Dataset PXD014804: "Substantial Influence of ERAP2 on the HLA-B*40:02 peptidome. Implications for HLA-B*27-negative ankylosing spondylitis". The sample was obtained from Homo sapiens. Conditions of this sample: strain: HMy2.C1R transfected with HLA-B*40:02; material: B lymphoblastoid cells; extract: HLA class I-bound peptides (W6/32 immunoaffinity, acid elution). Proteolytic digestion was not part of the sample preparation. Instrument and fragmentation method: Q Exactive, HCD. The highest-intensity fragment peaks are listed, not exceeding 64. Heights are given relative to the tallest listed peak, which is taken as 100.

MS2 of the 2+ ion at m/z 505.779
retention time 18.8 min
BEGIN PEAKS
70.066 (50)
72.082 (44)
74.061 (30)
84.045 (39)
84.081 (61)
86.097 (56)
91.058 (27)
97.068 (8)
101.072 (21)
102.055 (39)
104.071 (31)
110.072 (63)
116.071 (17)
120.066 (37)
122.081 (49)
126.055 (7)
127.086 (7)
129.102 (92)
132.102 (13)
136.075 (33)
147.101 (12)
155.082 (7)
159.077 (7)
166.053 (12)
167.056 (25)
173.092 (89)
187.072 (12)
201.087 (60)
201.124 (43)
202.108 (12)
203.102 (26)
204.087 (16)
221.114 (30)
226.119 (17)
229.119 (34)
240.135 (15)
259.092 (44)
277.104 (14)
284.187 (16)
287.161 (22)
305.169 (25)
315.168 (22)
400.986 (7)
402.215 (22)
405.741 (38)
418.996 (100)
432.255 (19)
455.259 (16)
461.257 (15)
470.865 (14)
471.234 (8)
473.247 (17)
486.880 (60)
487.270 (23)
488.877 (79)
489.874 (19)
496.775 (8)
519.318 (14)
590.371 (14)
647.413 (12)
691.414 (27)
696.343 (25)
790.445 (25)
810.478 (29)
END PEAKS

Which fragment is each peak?
y1 120.066, y2 221.114, y5 519.318, y6 647.413, y7 810.478, y7++ 405.741, b2 201.087, b7 790.445, y1-H2O 102.055, y2-H2O 203.102, y8-H2O++ 461.257, a2 173.092, precursor-H2O++ 496.775, imm. V 72.082, imm. T 74.061, imm. E-H2O 84.045, imm. K-NH3 84.081, imm. Y 136.075

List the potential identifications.
AEYKKAVTT 98%

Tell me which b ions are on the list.
b2 and b7.

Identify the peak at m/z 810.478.
m/z 810.478 corresponds to y7, i.e. the last 7 residues (YKKAVTT), charge 1+.

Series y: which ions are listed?
y1, y2, y5, y6 and y7.